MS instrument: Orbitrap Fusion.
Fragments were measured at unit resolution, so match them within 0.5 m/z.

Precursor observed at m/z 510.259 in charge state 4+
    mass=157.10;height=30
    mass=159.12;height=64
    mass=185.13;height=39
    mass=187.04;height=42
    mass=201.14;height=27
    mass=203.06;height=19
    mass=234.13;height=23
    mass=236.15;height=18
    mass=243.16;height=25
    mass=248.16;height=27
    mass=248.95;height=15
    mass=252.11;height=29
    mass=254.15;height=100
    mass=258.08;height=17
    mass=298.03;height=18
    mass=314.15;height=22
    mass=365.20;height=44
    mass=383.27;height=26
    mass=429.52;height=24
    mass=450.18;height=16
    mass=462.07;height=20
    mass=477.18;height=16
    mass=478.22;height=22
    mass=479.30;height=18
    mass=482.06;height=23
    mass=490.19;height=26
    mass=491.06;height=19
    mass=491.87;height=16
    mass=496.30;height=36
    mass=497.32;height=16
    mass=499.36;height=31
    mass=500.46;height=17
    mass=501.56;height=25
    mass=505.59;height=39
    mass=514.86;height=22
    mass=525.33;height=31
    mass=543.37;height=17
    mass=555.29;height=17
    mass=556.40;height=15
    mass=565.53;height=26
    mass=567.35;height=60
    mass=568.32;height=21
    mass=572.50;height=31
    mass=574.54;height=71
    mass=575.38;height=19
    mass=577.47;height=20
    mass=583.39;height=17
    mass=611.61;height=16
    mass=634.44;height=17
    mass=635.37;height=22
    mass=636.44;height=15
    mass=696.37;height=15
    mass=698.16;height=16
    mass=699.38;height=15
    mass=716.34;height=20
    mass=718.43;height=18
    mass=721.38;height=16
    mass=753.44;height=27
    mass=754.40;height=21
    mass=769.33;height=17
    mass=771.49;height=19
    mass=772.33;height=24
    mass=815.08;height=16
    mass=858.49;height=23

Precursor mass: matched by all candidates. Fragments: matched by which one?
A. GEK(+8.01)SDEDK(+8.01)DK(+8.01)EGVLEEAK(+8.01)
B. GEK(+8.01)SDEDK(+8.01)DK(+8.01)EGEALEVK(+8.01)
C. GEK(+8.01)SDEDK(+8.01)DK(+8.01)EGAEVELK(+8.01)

Pick B, GEK(+8.01)SDEDK(+8.01)DK(+8.01)EGEALEVK(+8.01). How many b and y ions match? 15 for A, 21 for B and 18 for C.

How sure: confident
Peak assignments: 254.15 (y2), 383.27 (y3), 496.30 (y4), 567.35 (y5), 696.37 (y6), 753.44 (y7), 635.37 (y11 2+), 505.59 (y13 3+), 815.08 (y14 2+), 858.49 (y15 2+), 187.04 (b2), 525.33 (b5), 769.33 (b7), 772.33 (b14 2+), 236.15 (y2-H2O), 365.20 (y3-H2O), 159.12 (a2), 497.32 (y4 isotope), 568.32 (y5 isotope)